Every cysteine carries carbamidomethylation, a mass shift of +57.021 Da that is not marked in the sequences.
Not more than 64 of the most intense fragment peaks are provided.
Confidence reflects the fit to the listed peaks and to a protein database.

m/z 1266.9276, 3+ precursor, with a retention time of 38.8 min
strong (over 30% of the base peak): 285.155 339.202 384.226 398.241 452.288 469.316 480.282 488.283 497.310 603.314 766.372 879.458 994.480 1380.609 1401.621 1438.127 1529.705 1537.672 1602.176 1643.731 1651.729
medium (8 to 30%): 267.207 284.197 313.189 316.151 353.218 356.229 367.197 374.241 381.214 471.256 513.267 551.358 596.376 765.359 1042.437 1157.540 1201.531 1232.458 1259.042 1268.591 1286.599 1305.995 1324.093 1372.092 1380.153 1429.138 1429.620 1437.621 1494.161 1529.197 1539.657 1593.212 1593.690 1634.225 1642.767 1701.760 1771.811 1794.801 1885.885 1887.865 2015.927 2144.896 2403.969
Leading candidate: LVANVVESLDLEDEEEENEIKDEYDLYDNNLK [0.99]
Molecular formula: C163H252N38O66
Share of listed intensity explained: 70%
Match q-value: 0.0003
Annotated peaks: 285.155 (internal VAN), 398.241 (b(4)), 497.310 (b(5)), 488.283 (y(4)), 1529.705 (y(12)), 879.458 (y(7)), 384.226 (internal VANV), 1438.127 (y(23)^2+ isotope), 1651.729 (y(27)^2+), 480.282 (b(5)-NH3), 1537.672 (y(25)^2+), 766.372 (y(6)), 1602.176 (y(26)^2+), 1401.621 (y(11)), 603.314 (y(5)), 469.316 (a(5)), 994.480 (y(8)), 1157.540 (y(9)), 1259.042 (y(20)^2+), 284.197 (b(3)), 1437.621 (y(23)^2+), 1885.885 (y(15)), 1593.690 (y(26)-NH3^2+), 1286.599 (y(10)), 356.229 (y(3)-H2O), 1201.531 (y(19)^2+), 1494.161 (y(24)^2+), 1593.212 (y(26)-H2O^2+), 1771.811 (y(14)), 316.151 (internal VES), 596.376 (b(6)), 1268.591 (y(10)-H2O), 313.189 (internal NVV), 374.241 (y(3)), 381.214 (b(4)-NH3), 765.359 (y(12)^2+), 471.256 (y(4)-NH3)

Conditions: Biotin labelling (50 µM); streptavidin bead enrichment; SP3 tryptic digestion; nanoLC on HSS-T3 C18 with a 40-min gradient; Orbitrap Exploris 480 positive-mode DDA Top10; label-free quantification in MaxQuant; three technical replicates. Conditions of this sample: organism: Plasmodium falciparum; strain: NF54; extract: streptavidin pull-down of biotinylated proteins; method: nanoLC-MS/MS Orbitrap Exploris 480 DDA positive mode. Proteolysis was carried out with trypsin. Ions fragmented via HCD.